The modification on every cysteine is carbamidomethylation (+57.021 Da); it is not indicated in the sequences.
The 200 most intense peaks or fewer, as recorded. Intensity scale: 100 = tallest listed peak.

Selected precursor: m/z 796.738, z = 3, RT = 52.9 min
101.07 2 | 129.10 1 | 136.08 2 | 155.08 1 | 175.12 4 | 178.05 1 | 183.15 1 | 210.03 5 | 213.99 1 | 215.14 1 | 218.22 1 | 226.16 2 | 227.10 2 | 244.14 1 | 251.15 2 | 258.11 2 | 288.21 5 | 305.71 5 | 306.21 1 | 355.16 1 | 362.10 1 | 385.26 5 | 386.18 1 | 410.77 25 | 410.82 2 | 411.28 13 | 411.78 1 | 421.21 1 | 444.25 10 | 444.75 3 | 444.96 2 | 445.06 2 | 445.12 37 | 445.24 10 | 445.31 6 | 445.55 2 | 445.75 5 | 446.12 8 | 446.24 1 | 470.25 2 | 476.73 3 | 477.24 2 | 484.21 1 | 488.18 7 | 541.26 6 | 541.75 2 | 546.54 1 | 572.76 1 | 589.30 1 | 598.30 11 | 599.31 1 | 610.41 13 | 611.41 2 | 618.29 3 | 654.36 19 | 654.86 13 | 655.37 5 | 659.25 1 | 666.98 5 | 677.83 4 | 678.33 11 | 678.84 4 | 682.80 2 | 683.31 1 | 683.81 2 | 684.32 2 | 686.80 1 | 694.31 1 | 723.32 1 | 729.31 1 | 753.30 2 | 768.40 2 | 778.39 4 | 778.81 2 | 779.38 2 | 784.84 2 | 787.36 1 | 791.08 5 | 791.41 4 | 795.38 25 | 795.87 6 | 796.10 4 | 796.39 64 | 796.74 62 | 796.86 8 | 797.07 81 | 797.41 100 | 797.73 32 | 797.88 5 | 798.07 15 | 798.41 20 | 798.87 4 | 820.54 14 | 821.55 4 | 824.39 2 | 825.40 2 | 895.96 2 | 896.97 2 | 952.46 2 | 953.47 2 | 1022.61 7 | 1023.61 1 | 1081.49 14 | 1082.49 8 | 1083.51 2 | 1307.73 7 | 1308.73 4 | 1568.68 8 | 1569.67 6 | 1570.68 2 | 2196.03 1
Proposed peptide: SRQPEPEQEPGMSDPLPKPLR (confidence 99%)
PTMs: none
Monoisotopic mass: 2387.1903 Da
Matched intensity: 30%
From protein: Pulmonary surfactant-associated protein B (SFTPB, P07988)
Organism: Homo sapiens
Measured neutral mass: 2387.192 Da
Residues the ladder does not order: S1-R2, Q3-E5, P6-E7, P10-G11, S13-D14, P15-L16, P17-K18
Fragment assignments: [(101.07, "immonium Q"), (155.08, "int(PG)"), (175.12, "y1"), (226.16, "int(PK)"), (227.10, "int(PE)"), (244.14, "b2"), (258.11, "int(EQ)"), (288.21, "y2"), (305.71, "y5++"), (306.21, "y5++ isotope"), (355.16, "int(QPE)"), (385.26, "y3"), (410.77, "y7++"), (411.28, "y7++ isotope"), (411.78, "y7++ 2nd isotope"), (476.73, "b8++"), (484.21, "int(EPEQ)"), (488.18, "int(PGMSD)"), (541.26, "b9++"), (598.30, "b5"), (610.41, "y5"), (611.41, "y5 isotope"), (618.29, "b11++"), (654.36, "y12++"), (654.86, "y12++ isotope"), (655.37, "y12++ 2nd isotope"), (678.33, "b6-NH3"), (683.81, "b12++"), (784.84, "b14++"), (791.08, "parent-NH3+++"), (791.41, "parent-NH3+++ isotope"), (820.54, "y7"), (824.39, "b7"), (825.40, "b7 isotope"), (895.96, "y16++"), (952.46, "b8"), (953.47, "b8 isotope"), (1022.61, "y9"), (1023.61, "y9 isotope"), (1081.49, "b9"), (1082.49, "b9 isotope"), (1307.73, "y12"), (1308.73, "y12 isotope"), (1568.68, "b14"), (1569.67, "b14 isotope"), (1570.68, "b14 2nd isotope")]

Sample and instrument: Material from Homo sapiens was analysed. Global proteomics of tracheal aspirate and plasma from intubated extremely premature infants with lung injury, to find the composition and origin of lung fluid proteins and candidate biomarkers of later respiratory outcome. This deposit contains tracheal aspirate and plasma runs from different infants. Experimental condition: material: tracheal aspirate; clinical group: intubated premature infant with lung injury. Enzymatic digestion was performed using trypsin. How were the spectra acquired? On Q Exactive, using HCD.